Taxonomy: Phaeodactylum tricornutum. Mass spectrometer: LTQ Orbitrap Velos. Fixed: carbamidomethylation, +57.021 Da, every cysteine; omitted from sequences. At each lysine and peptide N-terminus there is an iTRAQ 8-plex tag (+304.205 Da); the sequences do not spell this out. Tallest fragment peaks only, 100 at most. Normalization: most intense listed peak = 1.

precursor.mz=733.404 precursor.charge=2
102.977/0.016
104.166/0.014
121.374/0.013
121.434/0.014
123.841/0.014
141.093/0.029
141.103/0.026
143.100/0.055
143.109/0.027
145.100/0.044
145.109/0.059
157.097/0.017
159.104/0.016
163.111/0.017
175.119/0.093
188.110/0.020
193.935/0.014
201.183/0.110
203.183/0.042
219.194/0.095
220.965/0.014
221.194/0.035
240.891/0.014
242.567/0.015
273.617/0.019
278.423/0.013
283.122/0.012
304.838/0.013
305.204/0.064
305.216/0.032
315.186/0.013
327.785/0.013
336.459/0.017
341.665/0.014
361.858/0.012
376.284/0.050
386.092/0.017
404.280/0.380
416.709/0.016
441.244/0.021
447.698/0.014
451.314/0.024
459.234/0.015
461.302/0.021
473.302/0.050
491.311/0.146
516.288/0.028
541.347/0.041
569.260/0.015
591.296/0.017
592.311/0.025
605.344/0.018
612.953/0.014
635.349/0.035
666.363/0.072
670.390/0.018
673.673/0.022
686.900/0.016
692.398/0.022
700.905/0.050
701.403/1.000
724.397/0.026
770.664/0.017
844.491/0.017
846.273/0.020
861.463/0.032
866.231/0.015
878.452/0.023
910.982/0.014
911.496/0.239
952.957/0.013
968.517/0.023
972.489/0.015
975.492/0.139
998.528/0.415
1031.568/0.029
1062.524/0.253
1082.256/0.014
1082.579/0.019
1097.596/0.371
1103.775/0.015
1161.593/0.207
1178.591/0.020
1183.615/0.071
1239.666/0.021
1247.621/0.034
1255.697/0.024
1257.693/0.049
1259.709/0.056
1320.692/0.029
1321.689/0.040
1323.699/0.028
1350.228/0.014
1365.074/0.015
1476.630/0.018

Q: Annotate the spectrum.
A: 701.403 [parent-64^2], 998.528 [y(10)-64], 404.280 [b(1)], 1062.524 [y(10)], 911.496 [y(9)-64], 491.311 [b(2)], 975.492 [y(9)], 175.119 [y(1)], 473.302 [b(2)-18], 376.284 [a(1)], 541.347 [y(5)-64], 861.463 [b(6)], 305.216 [whole tag], 1031.568 [b(8)], 724.397 [parent-18^2], 605.344 [y(5)], 670.390 [y(6)-64]

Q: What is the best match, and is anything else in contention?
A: VSPGSELGM[Oxidation]LR
Confidence in the match: near certain, 99%

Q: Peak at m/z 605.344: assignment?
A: The peak at m/z 605.344 is the ion y(5), which here means the last 5 residues (LGMLR), charge 1+.